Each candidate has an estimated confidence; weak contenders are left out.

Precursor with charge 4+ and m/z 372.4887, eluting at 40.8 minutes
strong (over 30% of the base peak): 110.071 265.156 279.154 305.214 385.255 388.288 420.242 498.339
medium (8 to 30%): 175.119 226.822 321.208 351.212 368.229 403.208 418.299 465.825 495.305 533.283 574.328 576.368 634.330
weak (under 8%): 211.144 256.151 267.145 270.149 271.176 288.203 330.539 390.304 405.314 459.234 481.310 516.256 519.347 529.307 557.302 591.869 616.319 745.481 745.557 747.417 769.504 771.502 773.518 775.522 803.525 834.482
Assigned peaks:
175.12 y1
288.20 y2
385.26 y3
498.34 y4
465.83 y5^2+
420.24 b1
557.30 b2
279.15 b2^2+
495.31 b3^2+
330.54 b3^3+
271.18 y2-17
481.31 y4-17
270.15 b2-18^2+
529.31 a2
211.14 LP internal
110.07 imm. H
305.21 tag ion
First choice: (tmtpro)-DHK(tmtpro)LPIR (confidence 0.99)
Chemical formula: C55[13C]14H117N15[15N]4O16
Mass error: -1.3 ppm
Backbone bonds with an ion: 6 of 6
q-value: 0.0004
Measured neutral mass: 1485.926 Da
Stretches of unproven order: none

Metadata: Peptides were generated by digestion with trypsin. The instrument used was Orbitrap Fusion Lumos.